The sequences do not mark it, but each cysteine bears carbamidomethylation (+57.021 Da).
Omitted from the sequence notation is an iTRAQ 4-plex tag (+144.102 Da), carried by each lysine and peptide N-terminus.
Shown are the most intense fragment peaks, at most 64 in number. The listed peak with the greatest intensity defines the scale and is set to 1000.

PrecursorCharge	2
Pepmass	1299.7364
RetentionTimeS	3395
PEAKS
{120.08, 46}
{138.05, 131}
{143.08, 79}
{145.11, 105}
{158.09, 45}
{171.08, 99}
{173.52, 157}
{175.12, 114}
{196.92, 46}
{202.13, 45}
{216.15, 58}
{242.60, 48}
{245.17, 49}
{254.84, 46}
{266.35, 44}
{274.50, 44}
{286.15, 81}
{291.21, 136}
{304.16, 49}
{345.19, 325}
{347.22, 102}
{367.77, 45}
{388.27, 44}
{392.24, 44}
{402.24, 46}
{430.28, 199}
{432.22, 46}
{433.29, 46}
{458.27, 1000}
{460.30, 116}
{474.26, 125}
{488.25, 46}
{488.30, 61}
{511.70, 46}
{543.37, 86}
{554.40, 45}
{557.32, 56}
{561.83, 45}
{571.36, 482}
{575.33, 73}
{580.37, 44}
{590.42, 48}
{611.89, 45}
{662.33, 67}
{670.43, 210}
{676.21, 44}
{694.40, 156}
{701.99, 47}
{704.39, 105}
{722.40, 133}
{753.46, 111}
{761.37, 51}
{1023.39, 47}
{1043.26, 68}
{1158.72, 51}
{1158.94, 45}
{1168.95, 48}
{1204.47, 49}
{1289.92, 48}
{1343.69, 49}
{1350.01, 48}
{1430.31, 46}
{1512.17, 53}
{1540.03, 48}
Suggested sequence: AELLVTEAPSKPITVTVEEQR
Assignment confidence: 90%
Other candidates: none found
Modified residues: only the fixed ones; Elemental formula: C109[13C]6H196N28[15N]2O37; Theoretical neutral mass: 2597.4520 Da; Intensity explained: 47%; Cleavages seen: 8 of 20; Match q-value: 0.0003; Measured neutral mass: 2597.458 Da; Residues the ladder does not order: T6-V15, T16-E18, E19-Q20
Matched peaks:
m/z 145.11: whole tag
m/z 158.09: y1-NH3
m/z 175.12: y1
m/z 216.15: b1
m/z 286.15: y2-NH3
m/z 345.19: b2
m/z 430.28: a3
m/z 432.22: y3
m/z 458.27: b3
m/z 543.37: a4
m/z 571.36: b4
m/z 670.43: b5
m/z 753.46: b6-H2O
m/z 761.37: y6

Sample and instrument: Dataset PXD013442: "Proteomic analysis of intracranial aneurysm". The specimen is from Homo sapiens. Pooled tissue disrupted in liquid nitrogen, lysed in 0.5% SDS/100 mM TEAB, BCA assay; serum pooled and depleted with MARS-14 column; iTRAQ labelling; LC-MS/MS on LTQ Orbitrap. The proteins had been digested by trypsin. The peptide ions were fragmented by HCD; the mass spectrometer was LTQ Orbitrap.